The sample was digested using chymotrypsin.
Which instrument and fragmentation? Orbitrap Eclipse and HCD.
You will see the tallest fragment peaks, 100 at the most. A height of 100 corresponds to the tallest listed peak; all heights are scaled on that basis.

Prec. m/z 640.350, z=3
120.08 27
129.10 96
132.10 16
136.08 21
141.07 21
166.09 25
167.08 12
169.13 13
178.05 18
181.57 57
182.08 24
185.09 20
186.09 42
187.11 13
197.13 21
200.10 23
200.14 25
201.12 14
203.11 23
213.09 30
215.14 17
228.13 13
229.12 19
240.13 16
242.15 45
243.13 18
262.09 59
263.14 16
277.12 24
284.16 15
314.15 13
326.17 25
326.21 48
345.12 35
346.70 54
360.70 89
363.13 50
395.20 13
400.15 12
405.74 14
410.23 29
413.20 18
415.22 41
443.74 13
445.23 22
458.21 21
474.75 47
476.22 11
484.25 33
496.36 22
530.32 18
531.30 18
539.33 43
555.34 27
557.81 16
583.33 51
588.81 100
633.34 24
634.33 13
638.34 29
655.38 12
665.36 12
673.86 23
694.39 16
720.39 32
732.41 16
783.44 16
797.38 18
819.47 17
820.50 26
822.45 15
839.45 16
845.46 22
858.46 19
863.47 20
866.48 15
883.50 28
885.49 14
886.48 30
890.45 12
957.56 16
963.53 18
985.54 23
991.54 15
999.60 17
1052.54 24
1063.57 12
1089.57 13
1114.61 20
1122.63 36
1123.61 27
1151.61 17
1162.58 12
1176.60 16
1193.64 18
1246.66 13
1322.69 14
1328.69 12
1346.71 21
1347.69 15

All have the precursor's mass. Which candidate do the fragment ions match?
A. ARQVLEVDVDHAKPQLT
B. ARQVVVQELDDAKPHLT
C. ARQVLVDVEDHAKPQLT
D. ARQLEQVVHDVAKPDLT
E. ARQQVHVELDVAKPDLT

E, ARQQVHVELDVAKPDLT. Tally of matched b and y ions: 0 for A, 0 for B, 0 for C, 9 for D and 13 for E.

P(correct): 0.99
Peak annotations: 215.14 y2-H2O+, 326.17 internal PDL, 360.70 b6++, 410.23 b7++, 445.23 y4+, 474.75 b8++, 531.30 b9++, 555.34 a5+, 583.33 b5+, 588.81 b10++, 638.34 b11++, 673.86 b12++, 720.39 b6+, 858.46 y8+, 1176.60 b10+, 1328.69 b12-H2O+, 1346.71 b12+